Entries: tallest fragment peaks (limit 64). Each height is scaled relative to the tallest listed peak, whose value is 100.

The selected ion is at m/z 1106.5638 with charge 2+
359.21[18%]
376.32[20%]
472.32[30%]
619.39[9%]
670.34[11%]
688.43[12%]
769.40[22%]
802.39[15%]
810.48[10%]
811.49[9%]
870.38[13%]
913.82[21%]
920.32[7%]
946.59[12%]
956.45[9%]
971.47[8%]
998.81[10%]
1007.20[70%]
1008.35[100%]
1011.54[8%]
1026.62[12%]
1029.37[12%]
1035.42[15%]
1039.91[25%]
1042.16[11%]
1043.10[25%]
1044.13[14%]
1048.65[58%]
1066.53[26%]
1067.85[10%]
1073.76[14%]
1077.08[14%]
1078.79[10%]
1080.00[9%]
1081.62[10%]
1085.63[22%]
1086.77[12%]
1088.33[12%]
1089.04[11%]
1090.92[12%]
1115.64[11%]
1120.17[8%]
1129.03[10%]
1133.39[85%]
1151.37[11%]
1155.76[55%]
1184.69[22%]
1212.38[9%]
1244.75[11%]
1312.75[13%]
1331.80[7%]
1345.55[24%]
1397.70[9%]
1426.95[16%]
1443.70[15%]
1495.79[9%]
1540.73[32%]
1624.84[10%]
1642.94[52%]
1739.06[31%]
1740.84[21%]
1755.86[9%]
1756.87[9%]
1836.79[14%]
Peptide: (tmt)-ELPTVTTNVQNS(ph)QDK(tmt) (99%)
PTMs: a TMT 6/10/11-plex tag on the N-terminus, phosphorylation on S12 and a TMT 6/10/11-plex tag on K15
Elemental formula: C85[13C]8H157N22[15N]2O35P
Matched intensity: 28%
Bond coverage: 10 of 14
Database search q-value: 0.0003
Precursor neutral mass: 2211.113 Da
Peak labels: 376.32 y1+, 619.39 y3+, 1443.70 y10+, 1740.84 y13+, 359.21 b1+, 472.32 b2+, 670.34 b4+, 971.47 b7+, 1085.63 b8+, 1184.69 b9+, 1312.75 b10+, 1836.79 b14+, 688.43 y4-H3PO4+, 802.39 y5-H3PO4+, 1011.54 y6-NH3+, 1244.75 y9-H3PO4+, 1642.94 y13-H3PO4+, 1495.79 b12-H3PO4+, 769.40 b5+ or y4-NH3+, 1086.77 b8+ 13C

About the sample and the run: The origin of the sample is Homo sapiens. The sample: strain: HEK293T; material: cells; extract: phosphopeptide enrichment (Fe-NTA); fraction: 5. For digestion, trypsin was used. Note that the data were acquired on Orbitrap Fusion Lumos with CID fragmentation. Fragment masses are of low resolution, good to about 0.5 m/z.